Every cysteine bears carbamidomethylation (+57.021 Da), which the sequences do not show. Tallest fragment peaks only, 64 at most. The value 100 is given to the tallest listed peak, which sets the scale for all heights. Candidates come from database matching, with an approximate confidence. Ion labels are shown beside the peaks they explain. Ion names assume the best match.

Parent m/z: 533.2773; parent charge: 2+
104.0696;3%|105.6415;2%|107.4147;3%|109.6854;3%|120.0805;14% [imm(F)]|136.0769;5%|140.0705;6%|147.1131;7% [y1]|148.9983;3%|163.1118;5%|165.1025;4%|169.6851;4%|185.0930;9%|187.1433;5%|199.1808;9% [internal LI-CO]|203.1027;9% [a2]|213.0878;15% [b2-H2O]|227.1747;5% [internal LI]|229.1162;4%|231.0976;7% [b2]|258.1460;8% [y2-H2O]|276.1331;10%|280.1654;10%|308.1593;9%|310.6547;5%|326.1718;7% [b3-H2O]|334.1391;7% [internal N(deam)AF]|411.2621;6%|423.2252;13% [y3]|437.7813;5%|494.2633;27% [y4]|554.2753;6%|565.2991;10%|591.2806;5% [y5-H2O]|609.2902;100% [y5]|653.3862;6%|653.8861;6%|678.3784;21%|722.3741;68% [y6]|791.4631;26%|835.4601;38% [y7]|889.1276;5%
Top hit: Q(deam)TLIN(deam)AFEK (confident, 99%)
Mods: deamidation on Q1 and deamidation on N5; Chemical formula: C48H76N10O17; Error: +1.0 ppm; Explained intensity: 65%; Cleavages seen: 6 of 8; Protein: Putative ABC transporter-binding protein (FEAC_27220, A0A0D8FQH5); Protein positions: 66-74; Organism: Ferrimicrobium acidiphilum; Neutral mass: 1064.540 Da; Residues the ladder does not order: Q1-T2, F7-E8

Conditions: This sample is of Ferrimicrobium acidiphilum DSM 19497 origin. Experimental condition: strain: DSM 19497; material: cells. Proteins were digested with trypsin. Instrument: Orbitrap Fusion, HCD.